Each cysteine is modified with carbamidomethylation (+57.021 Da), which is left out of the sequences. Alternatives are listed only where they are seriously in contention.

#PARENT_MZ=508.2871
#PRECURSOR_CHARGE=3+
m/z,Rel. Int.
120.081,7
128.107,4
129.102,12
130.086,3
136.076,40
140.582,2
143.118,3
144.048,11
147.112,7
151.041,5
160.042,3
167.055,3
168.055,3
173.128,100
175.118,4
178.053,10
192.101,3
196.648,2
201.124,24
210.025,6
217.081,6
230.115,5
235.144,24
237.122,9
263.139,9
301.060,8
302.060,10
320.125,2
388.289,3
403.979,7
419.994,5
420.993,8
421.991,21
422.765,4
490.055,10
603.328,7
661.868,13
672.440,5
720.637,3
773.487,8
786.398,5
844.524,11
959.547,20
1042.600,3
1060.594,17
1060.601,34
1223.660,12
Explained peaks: 147.112 [y1], 388.289 [y3], 672.440 [y6], 773.487 [y7], 844.524 [y8], 422.765 [y8 2+], 959.547 [y9], 1060.601 [y10], 1223.660 [y11], 661.868 [y12 2+], 201.124 [b2], 129.102 [y1-H2O], 130.086 [y1-NH3], 603.328 [y11-H2O 2+], 173.128 [a2], 217.081 [int. TD], 230.115 [int. ATG], 235.144 [int. VY-CO], 263.139 [int. VY], 136.076 [immonium Y]
Top hit: SIVYTDATGNILKK
P(correct): 99%
Mods: none | Molecular formula: C68H115N17O22 | Calculated mass: 1521.8403 Da | Precursor error: -0.5 ppm | Share of listed intensity explained: 67% | Cleavages seen: 9 of 13 | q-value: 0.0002 | Protein: Beta-lactamase-inhibitor-like PepSY-like domain-containing protein (SAMN05444388_111140, A0A1M6NUV4) | Species: Flavobacterium johnsoniae

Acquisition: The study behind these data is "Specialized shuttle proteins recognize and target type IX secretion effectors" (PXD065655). organism=Flavobacterium johnsoniae. Recorded for this sample: strain: CJ1827 (streptomycin-resistant derivative of ATCC 17061); material: cell lysate; medium: Casitone Yeast Extract (CYE); extract: anti-GFP co-immunoprecipitation after DSSO cross-linking. The protease here was trypsin. The instrument used was Q Exactive Plus. Peaks come from MaxQuant's processed lists, in which most multiply charged fragments are given as 1+.